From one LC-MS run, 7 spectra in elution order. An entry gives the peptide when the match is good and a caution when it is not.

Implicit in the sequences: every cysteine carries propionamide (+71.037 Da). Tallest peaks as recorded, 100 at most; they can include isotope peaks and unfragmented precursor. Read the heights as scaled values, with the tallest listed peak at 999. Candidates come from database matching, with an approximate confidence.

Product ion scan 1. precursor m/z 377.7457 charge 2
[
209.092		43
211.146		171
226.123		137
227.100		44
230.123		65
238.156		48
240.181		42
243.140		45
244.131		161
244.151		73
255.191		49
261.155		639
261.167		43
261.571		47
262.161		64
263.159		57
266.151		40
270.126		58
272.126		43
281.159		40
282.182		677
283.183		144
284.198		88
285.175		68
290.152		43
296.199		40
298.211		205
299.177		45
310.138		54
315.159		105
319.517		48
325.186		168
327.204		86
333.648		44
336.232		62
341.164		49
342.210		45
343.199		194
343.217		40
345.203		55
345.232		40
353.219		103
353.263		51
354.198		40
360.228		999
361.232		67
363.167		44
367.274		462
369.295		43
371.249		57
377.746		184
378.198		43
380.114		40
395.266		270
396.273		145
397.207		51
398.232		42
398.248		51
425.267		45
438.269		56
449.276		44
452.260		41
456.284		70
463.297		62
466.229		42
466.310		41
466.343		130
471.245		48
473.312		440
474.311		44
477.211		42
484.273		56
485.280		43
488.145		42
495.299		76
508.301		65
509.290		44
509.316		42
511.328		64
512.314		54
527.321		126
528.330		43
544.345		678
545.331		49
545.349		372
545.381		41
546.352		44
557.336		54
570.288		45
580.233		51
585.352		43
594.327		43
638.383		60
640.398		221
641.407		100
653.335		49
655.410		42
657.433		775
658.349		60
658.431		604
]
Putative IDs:
- PLAIVNK [98%]
Formula: C35H63N9O9
Mass error: +2.6 ppm
Backbone bonds with an ion: 5 of 6
Cleavage: one end was not made by the enzyme
Order not shown by the fragments: N6-K7
Annotation: 211.146 (b2), 244.131 (y2-NH3), 261.155 (y2), 262.161 (y2 isotope), 282.182 (b3), 283.183 (b3 isotope), 284.198 (AIV internal), 327.204 (IVN internal), 343.199 (y3-NH3), 360.228 (y3), 361.232 (y3 isotope), 367.274 (a4), 377.746 (precursor 2+), 395.266 (b4), 396.273 (b4 isotope), 456.284 (y4-NH3), 473.312 (y4), 474.311 (y4 isotope), 527.321 (y5-NH3), 528.330 (y5-NH3 isotope), 544.345 (y5), 545.349 (y5 isotope), 546.352 (y5 2nd isotope), 640.398 (y6-NH3), 641.407 (y6-NH3 isotope), 657.433 (y6), 658.431 (y6 isotope)

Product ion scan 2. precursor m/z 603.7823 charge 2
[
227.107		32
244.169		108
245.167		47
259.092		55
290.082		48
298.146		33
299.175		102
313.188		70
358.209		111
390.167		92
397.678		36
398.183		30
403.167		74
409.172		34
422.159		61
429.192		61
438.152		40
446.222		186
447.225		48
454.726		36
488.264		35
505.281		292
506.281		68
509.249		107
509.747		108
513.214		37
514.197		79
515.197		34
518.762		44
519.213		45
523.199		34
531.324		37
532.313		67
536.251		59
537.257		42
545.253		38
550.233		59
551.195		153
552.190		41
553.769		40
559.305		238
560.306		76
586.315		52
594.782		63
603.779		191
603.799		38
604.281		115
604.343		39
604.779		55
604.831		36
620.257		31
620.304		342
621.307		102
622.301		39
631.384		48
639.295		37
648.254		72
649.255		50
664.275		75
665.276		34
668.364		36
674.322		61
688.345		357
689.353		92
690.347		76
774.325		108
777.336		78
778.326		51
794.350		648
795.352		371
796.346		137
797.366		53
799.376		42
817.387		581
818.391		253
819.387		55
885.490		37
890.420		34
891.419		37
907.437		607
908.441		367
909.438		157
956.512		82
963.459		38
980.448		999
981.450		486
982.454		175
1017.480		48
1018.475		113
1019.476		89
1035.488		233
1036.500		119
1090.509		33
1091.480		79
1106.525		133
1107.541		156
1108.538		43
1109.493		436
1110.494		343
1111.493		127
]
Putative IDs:
- PEYEELCPR [99%]
Formula: C52H79N13O18S
Mass error: +9.4 ppm
Backbone bonds with an ion: 6 of 8
Cleavage: one end was not made by the enzyme
Order not shown by the fragments: C7-R9
Annotation: 227.107 (b2), 390.167 (b3), 422.159 (EYE internal), 429.192 (y3-NH3), 446.222 (y3), 447.225 (y3 isotope), 519.213 (b4), 559.305 (y4), 560.306 (y4 isotope), 594.782 (precursor-H2O 2+), 603.779 (precursor 2+), 604.281 (precursor 2+ isotope), 604.779 (precursor 2+ 2nd isotope), 620.257 (a5), 648.254 (b5), 649.255 (b5 isotope), 688.345 (y5), 689.353 (y5 isotope), 799.376 (y6-H2O), 817.387 (y6), 818.391 (y6 isotope), 980.448 (y7), 981.450 (y7 isotope), 982.454 (y7 2nd isotope), 1091.480 (y8-H2O), 1109.493 (y8), 1110.494 (y8 isotope), 1111.493 (y8 2nd isotope)

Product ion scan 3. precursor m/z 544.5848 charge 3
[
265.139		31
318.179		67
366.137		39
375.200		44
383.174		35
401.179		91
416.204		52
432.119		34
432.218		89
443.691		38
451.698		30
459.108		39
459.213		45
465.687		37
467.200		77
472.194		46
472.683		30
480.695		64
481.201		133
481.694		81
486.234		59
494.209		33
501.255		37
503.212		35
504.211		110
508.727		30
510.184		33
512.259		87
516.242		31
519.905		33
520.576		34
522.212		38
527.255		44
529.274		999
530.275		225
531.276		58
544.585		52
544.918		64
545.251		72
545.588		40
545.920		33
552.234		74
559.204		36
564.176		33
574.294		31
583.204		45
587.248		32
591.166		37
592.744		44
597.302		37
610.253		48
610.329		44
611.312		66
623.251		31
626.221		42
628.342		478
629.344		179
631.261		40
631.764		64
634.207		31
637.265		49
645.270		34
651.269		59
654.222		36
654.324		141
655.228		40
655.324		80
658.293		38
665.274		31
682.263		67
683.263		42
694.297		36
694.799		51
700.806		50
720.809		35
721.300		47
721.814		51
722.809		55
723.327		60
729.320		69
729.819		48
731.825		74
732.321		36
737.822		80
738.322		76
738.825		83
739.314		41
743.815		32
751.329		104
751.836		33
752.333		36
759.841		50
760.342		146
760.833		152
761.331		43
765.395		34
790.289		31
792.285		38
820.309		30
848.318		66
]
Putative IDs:
- IGSLDNITHVPGGGNK with an iron(III) ion in place of three protons (+52.911 Da) (unlocalised) [90%]
Annotation: 265.139 (y6 2+), 318.179 (y3), 375.200 (y4), 432.218 (y5), 529.274 (y6), 530.275 (y6 isotope), 531.276 (y6 2nd isotope), 544.585 (precursor 3+), 544.918 (precursor 3+ isotope), 545.251 (precursor 3+ 2nd isotope), 545.588 (precursor 3+ 3rd isotope), 552.234 (b10 2+), 611.312 (y7-NH3), 628.342 (y7), 629.344 (y7 isotope), 631.261 (y12 2+), 722.809 (y14-NH3 2+), 751.329 (y15-NH3 2+), 751.836 (y15-NH3 2+ isotope), 752.333 (y15-NH3 2+ 2nd isotope), 759.841 (y15 2+), 765.395 (y8)

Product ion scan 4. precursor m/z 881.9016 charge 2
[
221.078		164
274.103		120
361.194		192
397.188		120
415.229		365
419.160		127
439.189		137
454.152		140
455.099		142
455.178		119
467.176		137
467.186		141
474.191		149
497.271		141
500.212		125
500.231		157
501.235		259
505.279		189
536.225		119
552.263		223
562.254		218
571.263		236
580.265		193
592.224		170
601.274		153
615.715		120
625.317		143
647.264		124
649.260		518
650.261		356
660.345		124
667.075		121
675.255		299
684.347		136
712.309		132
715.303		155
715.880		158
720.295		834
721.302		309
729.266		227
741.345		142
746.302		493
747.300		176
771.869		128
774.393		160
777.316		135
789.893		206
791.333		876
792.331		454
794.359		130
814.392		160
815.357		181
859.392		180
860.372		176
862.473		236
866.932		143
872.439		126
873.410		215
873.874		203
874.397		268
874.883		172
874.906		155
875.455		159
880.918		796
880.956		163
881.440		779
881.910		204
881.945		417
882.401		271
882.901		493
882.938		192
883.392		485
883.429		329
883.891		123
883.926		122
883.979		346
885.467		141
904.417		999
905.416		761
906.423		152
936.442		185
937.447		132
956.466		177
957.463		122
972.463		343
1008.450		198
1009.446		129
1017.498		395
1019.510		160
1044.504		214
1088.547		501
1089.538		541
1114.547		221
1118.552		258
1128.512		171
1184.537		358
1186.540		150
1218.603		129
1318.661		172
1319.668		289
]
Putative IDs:
- SADESGQALLAAGHYASD [99%]
Formula: C73H111N21O30
Mass error: +4.6 ppm
Backbone bonds with an ion: 9 of 17
Cleavage: one end was not made by the enzyme
Order not shown by the fragments: S1-D3, E4-Q7, G13-H14, Y15-A16, S17-D18
Annotation: 221.078 (y2), 274.103 (b3), 455.178 (y4), 647.264 (a7), 649.260 (y6), 650.261 (y6 isotope), 675.255 (b7), 720.295 (y7), 721.302 (y7 isotope), 729.266 (b8-NH3), 746.302 (b8), 747.300 (b8 isotope), 771.869 (b16 2+), 791.333 (y8), 792.331 (y8 isotope), 794.359 (y16-NH3 2+), 859.392 (b9), 904.417 (y9), 905.416 (y9 isotope), 906.423 (y9 2nd isotope), 972.463 (b10), 1017.498 (y10), 1088.547 (y11), 1114.547 (b12)

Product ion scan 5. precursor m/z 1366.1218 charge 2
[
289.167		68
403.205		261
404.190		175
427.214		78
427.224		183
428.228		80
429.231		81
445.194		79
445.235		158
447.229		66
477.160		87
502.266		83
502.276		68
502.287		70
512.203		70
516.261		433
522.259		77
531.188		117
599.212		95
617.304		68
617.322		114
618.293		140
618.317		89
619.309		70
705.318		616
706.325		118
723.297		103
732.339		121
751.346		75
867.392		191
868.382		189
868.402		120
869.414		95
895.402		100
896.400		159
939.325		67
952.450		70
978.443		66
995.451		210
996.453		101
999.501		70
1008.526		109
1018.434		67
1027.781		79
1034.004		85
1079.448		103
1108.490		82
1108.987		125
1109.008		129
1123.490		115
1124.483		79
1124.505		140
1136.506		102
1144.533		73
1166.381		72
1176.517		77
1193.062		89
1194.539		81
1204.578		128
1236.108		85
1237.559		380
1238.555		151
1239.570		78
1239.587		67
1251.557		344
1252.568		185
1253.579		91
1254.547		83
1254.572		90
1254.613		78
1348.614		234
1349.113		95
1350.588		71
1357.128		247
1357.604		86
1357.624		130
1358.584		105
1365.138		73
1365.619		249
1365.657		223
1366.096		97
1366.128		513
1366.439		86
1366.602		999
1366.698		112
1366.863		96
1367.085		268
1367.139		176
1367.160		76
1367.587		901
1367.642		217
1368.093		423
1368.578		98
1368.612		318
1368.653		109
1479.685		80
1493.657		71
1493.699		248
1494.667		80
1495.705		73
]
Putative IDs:
- (+43.01)-TTTVATDYDNIEIQQQYSDVNNR [70%]
Annotation: 289.167 (y2), 403.205 (y3), 502.276 (y4), 617.304 (y5), 618.317 (b6), 867.392 (y7), 868.402 (a8), 896.400 (b8), 978.443 (y8-NH3), 995.451 (y8), 996.453 (y8 isotope), 1123.490 (y9), 1193.062 (y20 2+), 1251.557 (y10), 1252.568 (y10 isotope), 1253.579 (y10 2nd isotope), 1254.572 (y10 3rd isotope), 1350.588 (b12-NH3), 1357.128 (precursor-H2O 2+), 1357.604 (precursor-NH3 2+), 1357.624 (precursor-H2O 2+ isotope), 1366.128 (precursor 2+), 1493.699 (y12)

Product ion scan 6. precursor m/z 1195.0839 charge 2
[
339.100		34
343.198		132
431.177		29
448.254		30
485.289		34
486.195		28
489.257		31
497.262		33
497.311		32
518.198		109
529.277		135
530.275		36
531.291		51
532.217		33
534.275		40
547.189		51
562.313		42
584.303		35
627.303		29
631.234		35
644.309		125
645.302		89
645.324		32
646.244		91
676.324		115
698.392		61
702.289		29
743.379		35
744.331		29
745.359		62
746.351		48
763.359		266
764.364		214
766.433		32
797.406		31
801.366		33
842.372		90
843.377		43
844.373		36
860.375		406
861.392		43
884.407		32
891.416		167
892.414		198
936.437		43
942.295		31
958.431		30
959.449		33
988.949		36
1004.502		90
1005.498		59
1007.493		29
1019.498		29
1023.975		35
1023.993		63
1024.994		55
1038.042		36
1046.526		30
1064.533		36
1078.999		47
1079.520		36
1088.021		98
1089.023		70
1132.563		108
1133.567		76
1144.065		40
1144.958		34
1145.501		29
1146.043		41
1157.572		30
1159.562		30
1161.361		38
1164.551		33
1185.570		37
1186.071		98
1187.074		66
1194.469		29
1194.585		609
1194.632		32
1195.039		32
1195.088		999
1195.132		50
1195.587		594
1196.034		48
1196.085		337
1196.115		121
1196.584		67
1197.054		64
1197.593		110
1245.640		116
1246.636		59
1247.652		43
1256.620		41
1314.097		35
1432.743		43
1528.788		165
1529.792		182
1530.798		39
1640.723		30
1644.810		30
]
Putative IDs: unidentified

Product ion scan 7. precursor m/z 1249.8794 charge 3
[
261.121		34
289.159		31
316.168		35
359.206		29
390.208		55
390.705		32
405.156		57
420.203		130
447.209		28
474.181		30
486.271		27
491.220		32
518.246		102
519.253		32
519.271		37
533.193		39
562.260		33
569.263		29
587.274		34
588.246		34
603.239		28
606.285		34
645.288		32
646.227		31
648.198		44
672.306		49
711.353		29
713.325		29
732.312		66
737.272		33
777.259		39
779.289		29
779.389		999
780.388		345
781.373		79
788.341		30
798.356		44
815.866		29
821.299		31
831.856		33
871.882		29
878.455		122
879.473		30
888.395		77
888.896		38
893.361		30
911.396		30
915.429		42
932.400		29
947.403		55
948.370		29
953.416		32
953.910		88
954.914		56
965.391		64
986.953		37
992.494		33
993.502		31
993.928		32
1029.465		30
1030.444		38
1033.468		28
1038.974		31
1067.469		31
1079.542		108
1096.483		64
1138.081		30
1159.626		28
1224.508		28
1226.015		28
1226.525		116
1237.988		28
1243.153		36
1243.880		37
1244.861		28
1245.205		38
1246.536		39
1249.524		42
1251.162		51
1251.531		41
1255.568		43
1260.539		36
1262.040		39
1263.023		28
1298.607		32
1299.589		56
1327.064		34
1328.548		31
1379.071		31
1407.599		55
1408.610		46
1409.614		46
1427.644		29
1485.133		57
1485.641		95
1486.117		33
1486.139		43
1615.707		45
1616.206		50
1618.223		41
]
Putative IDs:
- AIMMASQ(+0.98)SLMCGHQDVMVAGGMESMSNVPYVMNR [70%]
- AIMMASQSLMCGHQ(+0.98)DVMVAGGMESMSNVPYVMNR [20%]
The peaks do not settle the modification site.
Annotation (best match): 289.159 (y2), 316.168 (b3), 420.203 (y3), 447.209 (b4), 518.246 (b5), 519.253 (b5 isotope), 519.271 (y4), 587.274 (b6-H2O), 779.389 (y6), 780.388 (y6 isotope), 871.882 (y16 2+), 878.455 (y7), 888.395 (b16 2+), 888.896 (b16 2+ isotope), 953.910 (b17 2+), 986.953 (y18 2+), 992.494 (y8), 993.502 (y8 isotope), 1030.444 (b19-NH3 2+), 1038.974 (b19 2+), 1067.469 (b20 2+), 1079.542 (y9), 1226.525 (y22 2+), 1243.880 (precursor-H2O 3+), 1246.536 (y23-NH3 2+), 1260.539 (b24-H2O 2+), 1407.599 (y25 2+), 1409.614 (y12-NH3), 1485.133 (b28 2+), 1485.641 (b28 2+ isotope), 1486.139 (b28 2+ 2nd isotope), 1615.707 (y29 2+), 1616.206 (y29 2+ isotope)

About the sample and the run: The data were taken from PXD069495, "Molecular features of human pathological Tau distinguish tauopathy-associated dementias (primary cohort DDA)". organism=Homo sapiens. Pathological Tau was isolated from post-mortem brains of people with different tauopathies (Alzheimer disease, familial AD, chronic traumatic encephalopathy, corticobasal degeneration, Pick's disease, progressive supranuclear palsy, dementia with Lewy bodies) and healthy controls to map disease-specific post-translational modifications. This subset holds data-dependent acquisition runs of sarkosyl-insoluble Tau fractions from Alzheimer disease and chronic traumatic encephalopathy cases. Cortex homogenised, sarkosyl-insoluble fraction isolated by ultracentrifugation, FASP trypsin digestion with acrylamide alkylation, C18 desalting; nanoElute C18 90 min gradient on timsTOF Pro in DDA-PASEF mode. Conditions of this sample: material: cerebral cortex; clinical group: Alzheimer disease; extract: sarkosyl-insoluble fraction. Protease used: trypsin. MS instrument: timsTOF Pro.